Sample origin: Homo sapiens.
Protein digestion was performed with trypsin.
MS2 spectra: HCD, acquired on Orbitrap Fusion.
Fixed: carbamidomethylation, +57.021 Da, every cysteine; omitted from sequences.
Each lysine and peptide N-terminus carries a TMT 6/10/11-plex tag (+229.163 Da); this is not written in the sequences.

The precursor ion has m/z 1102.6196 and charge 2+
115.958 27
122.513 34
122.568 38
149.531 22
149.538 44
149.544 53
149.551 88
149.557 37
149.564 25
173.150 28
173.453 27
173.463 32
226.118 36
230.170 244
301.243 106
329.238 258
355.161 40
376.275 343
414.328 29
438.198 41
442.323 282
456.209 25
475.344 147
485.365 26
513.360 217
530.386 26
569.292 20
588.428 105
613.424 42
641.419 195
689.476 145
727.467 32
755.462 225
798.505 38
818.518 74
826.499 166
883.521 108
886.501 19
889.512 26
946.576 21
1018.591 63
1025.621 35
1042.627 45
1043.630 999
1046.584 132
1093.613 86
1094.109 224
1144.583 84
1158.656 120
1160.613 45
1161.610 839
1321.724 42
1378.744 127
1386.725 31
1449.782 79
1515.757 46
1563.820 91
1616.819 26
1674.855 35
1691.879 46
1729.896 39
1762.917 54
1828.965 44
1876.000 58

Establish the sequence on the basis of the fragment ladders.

The precursor ion at m/z 1102.6196 carries charge 2+, so its neutral mass is 2203.225 Da.

y ladder, read from the C-terminal end, beginning with water plus a proton (19.018):
y1 376.275: +357.257 = K(+229.16)
y2 475.344: +99.069 = V
y3 588.428: +113.084 = L/I
y4 689.476: +101.048 = T
y5 818.518: +129.042 = E
y6 946.576: +128.058 = Q
y7 1043.630: +97.054 = P
y8 1158.656: +115.026 = D
y9 1321.724: +163.068 = Y
y10 1378.744: +57.020 = G
y11 1449.782: +71.038 = A
y12 1563.820: +114.038 = N
y13 1691.879: +128.059 = Q
y14 1762.917: +71.038 = A
y15 1876.000: +113.083 = L/I
Gap from the last y ion to MH+: 328.23 = V with the terminal +229.16

Beginning at a proton (1.007), read the b ions from the N-terminus:
b1 329.238: +328.231 = V with the terminal +229.16
b2 442.323: +113.085 = L/I
b3 513.360: +71.037 = A
b4 641.419: +128.059 = Q
b5 755.462: +114.043 = N
b6 826.499: +71.037 = A
b7 883.521: +57.022 = G
b8 1046.584: +163.063 = Y
b9 1161.610: +115.026 = D
b11 1386.725: +225.115 = perhaps P + Q (order unknown)
b12 1515.757: +129.032 = E
b13 1616.819: +101.062 = T
b14 1729.896: +113.077 = L/I
b15 1828.965: +99.069 = V
Interval from the last b ion to the full peptide (MH+ less H2O): 357.26 = K(+229.16)

The matched sequence, VLAQNAGYDPQETLVK, has a theoretical mass of 2203.225 Da. The mass differences alone cannot distinguish L from I.

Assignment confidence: secure
Fragment assignments: y1 +K (376.28), y2 +V (475.34), y3 +L (588.43), y4 +T (689.48), y5 +E (818.52), y6 +Q (946.58), y7 +P (1043.63), y8 +D (1158.66), y9 +Y (1321.72), y10 +G (1378.74), y11 +A (1449.78), y12 +N (1563.82), y13 +Q (1691.88), y14 +A (1762.92), y15 +L (1876.00), b1 +V (329.24), b2 +L (442.32), b3 +A (513.36), b4 +Q (641.42), b5 +N (755.46), b6 +A (826.50), b7 +G (883.52), b8 +Y (1046.58), b9 +D (1161.61), b11 +PQ (1386.73), b12 +E (1515.76), b13 +T (1616.82), b14 +L (1729.90), b15 +V (1828.97), y7-H2O (1025.62), y13-NH3 (1674.86), b9-NH3 (1144.58), a1 (301.24), a2 (414.33), a3 (485.37), a4 (613.42), a5 (727.47), a6 (798.51), a8 (1018.59), parent-H2O^2 (1093.61), parent-NH3^2 (1094.11), int(PQ) (226.12), int(PQE) (355.16), int(PQET) (456.21), int(PQETL) (569.29), cleaved tag (230.17)